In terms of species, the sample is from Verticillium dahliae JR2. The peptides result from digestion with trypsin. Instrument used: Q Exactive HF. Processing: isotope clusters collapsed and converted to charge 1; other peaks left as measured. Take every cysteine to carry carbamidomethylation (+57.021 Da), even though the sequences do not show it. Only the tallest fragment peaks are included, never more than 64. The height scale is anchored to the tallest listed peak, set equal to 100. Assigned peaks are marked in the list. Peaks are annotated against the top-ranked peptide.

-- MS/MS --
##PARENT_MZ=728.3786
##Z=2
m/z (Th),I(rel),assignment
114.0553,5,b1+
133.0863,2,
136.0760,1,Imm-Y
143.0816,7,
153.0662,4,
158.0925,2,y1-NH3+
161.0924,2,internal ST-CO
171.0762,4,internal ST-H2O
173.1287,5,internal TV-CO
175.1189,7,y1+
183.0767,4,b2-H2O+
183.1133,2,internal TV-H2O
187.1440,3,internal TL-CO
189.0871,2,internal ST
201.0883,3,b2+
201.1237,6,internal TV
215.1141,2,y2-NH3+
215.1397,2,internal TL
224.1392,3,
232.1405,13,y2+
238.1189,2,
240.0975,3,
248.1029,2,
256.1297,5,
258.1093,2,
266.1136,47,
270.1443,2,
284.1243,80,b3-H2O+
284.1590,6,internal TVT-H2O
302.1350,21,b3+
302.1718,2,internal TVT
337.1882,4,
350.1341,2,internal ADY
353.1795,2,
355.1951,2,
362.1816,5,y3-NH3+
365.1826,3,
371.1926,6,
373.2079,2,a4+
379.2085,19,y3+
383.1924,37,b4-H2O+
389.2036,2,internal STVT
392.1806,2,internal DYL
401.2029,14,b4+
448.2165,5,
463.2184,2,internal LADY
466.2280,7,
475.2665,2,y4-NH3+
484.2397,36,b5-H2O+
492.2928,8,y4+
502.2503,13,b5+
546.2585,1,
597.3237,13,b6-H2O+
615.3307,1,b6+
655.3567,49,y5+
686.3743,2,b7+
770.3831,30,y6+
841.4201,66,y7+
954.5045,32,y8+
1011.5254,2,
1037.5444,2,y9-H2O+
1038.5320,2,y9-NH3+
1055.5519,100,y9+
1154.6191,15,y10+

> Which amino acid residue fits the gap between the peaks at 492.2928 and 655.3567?
A difference of 163.0639 is observed; it matches tyrosine (Y), residue mass 163.0633.

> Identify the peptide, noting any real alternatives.
[+42.0106]-ASTVTLADYLFGR (confidence 99%)

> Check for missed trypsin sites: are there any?
Zero missed sites.

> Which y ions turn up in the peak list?
y1, y2, y3, y4, y5, y6, y7, y8, y9 and y10.